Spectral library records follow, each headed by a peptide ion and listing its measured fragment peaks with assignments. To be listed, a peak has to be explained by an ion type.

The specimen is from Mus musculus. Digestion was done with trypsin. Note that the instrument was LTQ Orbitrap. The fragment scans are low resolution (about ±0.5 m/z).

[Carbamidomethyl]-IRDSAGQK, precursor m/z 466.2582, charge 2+
147.07, 84 = y1
258.23, 61 = y2-NH3
332.33, 103 = y3
403.35, 41 = y4
442.28, 438 = b3
490.32, 319 = y5
491.40, 56 = y5+i
529.35, 75 = b4
587.27, 31 = y6-H2O
600.50, 352 = b5
601.40, 78 = b5+i
605.38, 219 = y6
606.45, 45 = y6+i
657.58, 327 = b6
658.40, 99 = b6+i
744.49, 36 = y7-NH3
761.46, 38 = y7
785.37, 1000 = b7
786.56, 541 = b7+i
Estimated confidence: probable, 90%